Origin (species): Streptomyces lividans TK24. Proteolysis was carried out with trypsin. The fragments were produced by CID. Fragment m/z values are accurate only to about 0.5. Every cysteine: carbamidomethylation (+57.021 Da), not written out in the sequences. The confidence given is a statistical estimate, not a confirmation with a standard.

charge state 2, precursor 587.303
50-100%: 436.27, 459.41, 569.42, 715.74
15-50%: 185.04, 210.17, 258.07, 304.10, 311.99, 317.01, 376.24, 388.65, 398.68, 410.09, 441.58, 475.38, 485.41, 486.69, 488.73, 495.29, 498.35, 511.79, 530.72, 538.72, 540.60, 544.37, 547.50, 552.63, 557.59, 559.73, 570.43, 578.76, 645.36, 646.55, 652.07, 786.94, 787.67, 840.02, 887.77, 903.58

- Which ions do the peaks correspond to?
  388.65 (y4 or b4) | 441.58 (b5-H2O or y5-H2O) | 459.41 (b5 or y5) | 530.72 (y6 or b6) | 578.76 (parent-H2O++) | 715.74 (y8) | 887.77 (y10)

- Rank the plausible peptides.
  SAQTAANAAAAAR, probability 95%

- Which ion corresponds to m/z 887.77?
  For m/z 887.77, the assignment is y10: the last 10 residues (TAANAAAAAR), charge 1+.